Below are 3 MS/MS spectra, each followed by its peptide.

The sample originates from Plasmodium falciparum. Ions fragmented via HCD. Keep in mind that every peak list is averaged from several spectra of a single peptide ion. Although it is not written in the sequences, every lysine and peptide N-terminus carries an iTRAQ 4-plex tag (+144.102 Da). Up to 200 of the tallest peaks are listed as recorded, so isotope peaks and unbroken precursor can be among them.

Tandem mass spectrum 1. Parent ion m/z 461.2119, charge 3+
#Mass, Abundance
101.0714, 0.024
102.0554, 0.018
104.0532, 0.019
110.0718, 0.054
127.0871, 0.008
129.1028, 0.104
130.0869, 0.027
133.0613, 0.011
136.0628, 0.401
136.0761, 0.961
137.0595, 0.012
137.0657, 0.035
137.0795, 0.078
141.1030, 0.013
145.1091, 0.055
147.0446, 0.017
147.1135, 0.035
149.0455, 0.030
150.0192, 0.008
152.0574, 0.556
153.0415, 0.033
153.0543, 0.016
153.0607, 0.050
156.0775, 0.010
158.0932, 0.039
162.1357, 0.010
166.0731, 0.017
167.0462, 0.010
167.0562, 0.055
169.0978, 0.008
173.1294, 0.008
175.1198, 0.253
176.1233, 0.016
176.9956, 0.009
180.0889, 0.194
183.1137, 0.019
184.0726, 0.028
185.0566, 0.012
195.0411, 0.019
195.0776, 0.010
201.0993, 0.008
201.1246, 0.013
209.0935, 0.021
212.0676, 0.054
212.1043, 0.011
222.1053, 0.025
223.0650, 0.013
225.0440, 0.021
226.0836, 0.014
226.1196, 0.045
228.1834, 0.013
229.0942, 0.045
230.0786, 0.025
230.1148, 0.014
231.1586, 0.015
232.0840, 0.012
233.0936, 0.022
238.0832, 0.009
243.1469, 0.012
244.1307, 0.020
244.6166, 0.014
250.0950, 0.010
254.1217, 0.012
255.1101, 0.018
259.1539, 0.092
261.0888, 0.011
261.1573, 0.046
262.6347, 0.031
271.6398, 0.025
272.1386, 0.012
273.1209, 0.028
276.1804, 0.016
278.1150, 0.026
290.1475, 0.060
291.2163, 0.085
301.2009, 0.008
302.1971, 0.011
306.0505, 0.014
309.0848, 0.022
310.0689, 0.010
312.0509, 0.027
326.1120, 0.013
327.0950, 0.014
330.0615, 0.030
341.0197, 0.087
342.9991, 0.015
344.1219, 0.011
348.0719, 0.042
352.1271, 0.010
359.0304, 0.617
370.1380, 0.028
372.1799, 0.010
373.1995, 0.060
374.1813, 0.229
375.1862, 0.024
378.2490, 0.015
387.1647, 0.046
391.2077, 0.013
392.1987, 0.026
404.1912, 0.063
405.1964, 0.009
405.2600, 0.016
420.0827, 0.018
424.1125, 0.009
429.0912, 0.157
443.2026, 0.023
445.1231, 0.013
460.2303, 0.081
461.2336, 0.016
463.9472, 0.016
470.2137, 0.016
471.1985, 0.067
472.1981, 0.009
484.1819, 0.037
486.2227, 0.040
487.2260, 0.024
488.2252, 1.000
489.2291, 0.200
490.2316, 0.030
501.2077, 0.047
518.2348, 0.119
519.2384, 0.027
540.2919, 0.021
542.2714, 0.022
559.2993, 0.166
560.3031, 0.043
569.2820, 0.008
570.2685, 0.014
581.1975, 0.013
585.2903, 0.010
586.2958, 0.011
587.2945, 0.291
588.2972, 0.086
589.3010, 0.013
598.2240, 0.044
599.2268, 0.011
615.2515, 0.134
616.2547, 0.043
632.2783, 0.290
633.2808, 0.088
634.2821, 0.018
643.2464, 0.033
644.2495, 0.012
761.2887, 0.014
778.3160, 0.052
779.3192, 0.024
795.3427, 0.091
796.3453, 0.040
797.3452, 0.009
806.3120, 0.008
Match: NDNVYNNNDR
Match confidence: high
Monoisotopic mass: 1380.6140 Da; Bonds covered: 9 of 9
Fragment ions: y1 +R = 175.1198 | y2 +D = 290.1475 | y3 +N = 404.1912 | y4 +N = 518.2348 | y5 +N = 632.2783 | y6 +Y = 795.3427 | b1 +N = 259.1539 | b2 +D = 374.1813 | b3 +N = 488.2252 | b4 +V = 587.2945 | y1-17 = 158.0932 | y2-18 = 272.1386 | y2-17 = 273.1209 | y3-17 = 387.1647 | y4-17 = 501.2077 | y5-17 = 615.2515 | y6-17 = 778.3160 | b3-18 = 470.2137 | b3-17 = 471.1985 | b4-18 = 569.2820 | b4-17 = 570.2685 | a1 = 231.1586 | a4 = 559.2993 | internal NN-28 = 201.0993 | internal NN = 229.0942 | internal DN = 230.0786 | internal YN = 278.1150 | internal NND = 344.1219 | Y immonium = 136.0761 | tag ion = 145.1091 | Y immonium isotope = 137.0795 | y1 isotope = 176.1233 | b2 isotope = 375.1862 | y3 isotope = 405.1964 | b3-17 isotope = 472.1981 | b3 isotope = 489.2291 | b3 2nd isotope = 490.2316 | y4 isotope = 519.2384 | a4 isotope = 560.3031 | b4 isotope = 588.2972 | b4 2nd isotope = 589.3010 | y5-17 isotope = 616.2547 | y5 isotope = 633.2808 | y5 2nd isotope = 634.2821 | y6-17 isotope = 779.3192 | y6 isotope = 796.3453 | y6 2nd isotope = 797.3452

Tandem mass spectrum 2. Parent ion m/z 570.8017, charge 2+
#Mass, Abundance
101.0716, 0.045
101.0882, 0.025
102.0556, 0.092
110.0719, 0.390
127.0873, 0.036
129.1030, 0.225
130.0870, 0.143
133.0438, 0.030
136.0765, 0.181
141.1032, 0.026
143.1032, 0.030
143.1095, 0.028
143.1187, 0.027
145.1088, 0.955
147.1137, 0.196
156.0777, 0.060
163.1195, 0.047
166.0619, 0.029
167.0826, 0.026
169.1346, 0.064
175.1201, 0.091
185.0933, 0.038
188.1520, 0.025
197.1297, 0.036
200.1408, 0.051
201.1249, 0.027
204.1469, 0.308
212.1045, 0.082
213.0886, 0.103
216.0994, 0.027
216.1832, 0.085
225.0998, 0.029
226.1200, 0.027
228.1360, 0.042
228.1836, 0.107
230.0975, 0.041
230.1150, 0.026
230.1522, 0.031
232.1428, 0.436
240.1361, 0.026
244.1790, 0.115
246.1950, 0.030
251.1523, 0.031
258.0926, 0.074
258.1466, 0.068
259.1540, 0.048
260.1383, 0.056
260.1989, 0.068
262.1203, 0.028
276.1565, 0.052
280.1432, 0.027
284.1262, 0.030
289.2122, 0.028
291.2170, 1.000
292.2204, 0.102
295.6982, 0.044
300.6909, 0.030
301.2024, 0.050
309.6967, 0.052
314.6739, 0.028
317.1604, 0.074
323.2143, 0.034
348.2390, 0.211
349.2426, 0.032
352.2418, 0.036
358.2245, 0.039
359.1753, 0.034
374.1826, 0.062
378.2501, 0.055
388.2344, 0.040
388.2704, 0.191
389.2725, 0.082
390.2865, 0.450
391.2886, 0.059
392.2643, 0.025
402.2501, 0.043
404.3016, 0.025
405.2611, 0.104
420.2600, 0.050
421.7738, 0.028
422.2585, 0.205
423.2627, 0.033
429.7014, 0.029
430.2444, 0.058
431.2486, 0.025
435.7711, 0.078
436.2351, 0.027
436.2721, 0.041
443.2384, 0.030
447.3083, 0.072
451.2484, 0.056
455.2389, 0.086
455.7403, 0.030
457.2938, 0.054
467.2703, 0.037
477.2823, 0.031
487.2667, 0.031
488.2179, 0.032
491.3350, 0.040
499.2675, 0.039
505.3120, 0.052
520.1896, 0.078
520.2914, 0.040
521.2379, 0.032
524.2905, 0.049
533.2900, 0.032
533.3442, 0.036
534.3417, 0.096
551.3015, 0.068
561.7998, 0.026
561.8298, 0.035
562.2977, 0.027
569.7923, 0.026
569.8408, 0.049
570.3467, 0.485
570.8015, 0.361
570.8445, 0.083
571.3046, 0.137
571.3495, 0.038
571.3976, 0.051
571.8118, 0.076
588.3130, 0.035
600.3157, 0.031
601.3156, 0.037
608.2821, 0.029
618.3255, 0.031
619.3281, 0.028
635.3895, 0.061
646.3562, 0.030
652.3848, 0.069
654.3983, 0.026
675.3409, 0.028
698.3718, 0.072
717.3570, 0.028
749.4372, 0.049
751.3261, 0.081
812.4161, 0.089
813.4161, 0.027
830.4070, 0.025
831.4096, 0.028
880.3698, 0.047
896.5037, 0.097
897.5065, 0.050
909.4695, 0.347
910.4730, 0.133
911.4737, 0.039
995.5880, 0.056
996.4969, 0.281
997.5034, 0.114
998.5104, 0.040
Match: SPNFEMK
Match confidence: high
Monoisotopic mass: 1139.5889 Da; Bonds covered: 6 of 6
Fragment ions: y1 +K = 291.2170 | y2 +M = 422.2585 | y3 +E = 551.3015 | y4 +F = 698.3718 | y5 +N = 812.4161 | y6 +P = 909.4695 | y6^2 = 455.2389 | b1 +S = 232.1428 | b3 +PN = 443.2384 | y3-18 = 533.2900 | a1 = 204.1469 | a2 = 301.2024 | precursor-18^2 = 561.7998 | precursor-17^2 = 562.2977 | precursor^2 = 570.8015 | internal PNF = 359.1753 | internal PNFE = 488.2179 | E immonium = 102.0556 | tag ion = 145.1088 | y1 isotope = 292.2204 | y2 isotope = 423.2627 | y6^2 isotope = 455.7403 | precursor^2 isotope = 571.3046 | precursor^2 2nd isotope = 571.8118 | y5 isotope = 813.4161 | y6 isotope = 910.4730 | y6 2nd isotope = 911.4737

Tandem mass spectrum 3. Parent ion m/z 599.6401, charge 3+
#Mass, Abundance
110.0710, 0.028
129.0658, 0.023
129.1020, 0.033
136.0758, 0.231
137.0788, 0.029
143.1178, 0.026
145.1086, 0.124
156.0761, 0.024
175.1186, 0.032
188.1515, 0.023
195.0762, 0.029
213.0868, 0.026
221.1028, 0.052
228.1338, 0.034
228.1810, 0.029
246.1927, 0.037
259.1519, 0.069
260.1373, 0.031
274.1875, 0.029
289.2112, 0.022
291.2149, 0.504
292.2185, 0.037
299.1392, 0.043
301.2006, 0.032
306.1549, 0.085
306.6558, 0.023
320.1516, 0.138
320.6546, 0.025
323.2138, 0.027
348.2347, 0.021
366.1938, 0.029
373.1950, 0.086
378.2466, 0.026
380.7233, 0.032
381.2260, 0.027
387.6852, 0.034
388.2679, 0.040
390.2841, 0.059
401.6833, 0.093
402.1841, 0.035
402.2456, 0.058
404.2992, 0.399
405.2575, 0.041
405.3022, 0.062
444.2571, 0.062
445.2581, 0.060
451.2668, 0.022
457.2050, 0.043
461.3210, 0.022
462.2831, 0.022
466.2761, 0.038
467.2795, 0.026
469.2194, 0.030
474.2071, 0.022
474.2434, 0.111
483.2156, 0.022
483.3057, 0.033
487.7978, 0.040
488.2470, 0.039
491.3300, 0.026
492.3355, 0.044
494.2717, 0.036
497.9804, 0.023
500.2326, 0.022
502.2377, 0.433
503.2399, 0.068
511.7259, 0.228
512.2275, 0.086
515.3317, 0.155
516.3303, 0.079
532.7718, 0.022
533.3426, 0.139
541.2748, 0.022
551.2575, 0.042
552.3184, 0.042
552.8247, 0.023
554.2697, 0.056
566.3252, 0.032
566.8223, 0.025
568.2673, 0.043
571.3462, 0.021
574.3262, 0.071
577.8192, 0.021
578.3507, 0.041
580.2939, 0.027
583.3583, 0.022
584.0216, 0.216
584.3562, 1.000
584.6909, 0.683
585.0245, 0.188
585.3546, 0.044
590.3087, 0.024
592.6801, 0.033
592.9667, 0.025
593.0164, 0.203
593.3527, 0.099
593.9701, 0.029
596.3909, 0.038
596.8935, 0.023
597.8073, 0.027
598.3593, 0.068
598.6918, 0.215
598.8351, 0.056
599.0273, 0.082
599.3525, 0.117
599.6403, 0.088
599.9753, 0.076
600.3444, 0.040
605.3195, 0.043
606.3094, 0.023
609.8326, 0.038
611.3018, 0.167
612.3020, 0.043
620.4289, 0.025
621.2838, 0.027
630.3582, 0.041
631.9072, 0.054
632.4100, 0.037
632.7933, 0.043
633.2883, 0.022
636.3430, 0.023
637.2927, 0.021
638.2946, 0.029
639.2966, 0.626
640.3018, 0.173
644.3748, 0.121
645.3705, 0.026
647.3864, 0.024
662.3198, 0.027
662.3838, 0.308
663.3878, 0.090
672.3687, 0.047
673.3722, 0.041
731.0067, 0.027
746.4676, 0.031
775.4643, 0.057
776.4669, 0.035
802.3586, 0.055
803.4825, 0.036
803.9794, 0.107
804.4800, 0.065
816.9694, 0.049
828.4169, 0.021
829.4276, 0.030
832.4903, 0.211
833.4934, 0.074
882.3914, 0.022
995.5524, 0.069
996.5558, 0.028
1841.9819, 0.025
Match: NNEHYYGIEEIK
Match confidence: high
Monoisotopic mass: 1795.8984 Da; Bonds covered: 11 of 11
Fragment ions: y1 +K = 291.2149 | y2 +I = 404.2992 | y3 +E = 533.3426 | y4 +E = 662.3838 | y5 +I = 775.4643 | y6 +G = 832.4903 | y7 +Y = 995.5524 | b1 +N = 259.1519 | b2 +N = 373.1950 | b3 +E = 502.2377 | b4 +H = 639.2966 | b4^2 = 320.1516 | b5 +Y = 802.3586 | b5^2 = 401.6833 | b6^2 +Y = 483.2156 | b7^2 +G = 511.7259 | b8^2 +I = 568.2673 | b9^2 +E = 632.7933 | y1-17 = 274.1875 | y3-18 = 515.3317 | y4-18 = 644.3748 | b4-18 = 621.2838 | b6-18^2 = 474.2071 | a3 = 474.2434 | a4 = 611.3018 | precursor-17^3 = 593.9701 | precursor^3 = 599.6403 | H immonium = 110.0710 | Y immonium = 136.0758 | tag ion = 145.1086 | Y immonium isotope = 137.0788 | y1 isotope = 292.2185 | b4^2 isotope = 320.6546 | b5^2 isotope = 402.1841 | y2 isotope = 405.3022 | b3 isotope = 503.2399 | b7^2 isotope = 512.2275 | y3-18 isotope = 516.3303 | precursor^3 isotope = 599.9753 | a4 isotope = 612.3020 | b9^2 isotope = 633.2883 | b4 isotope = 640.3018 | y4-18 isotope = 645.3705 | y4 isotope = 663.3878 | y5 isotope = 776.4669 | y6 isotope = 833.4934 | y7 isotope = 996.5558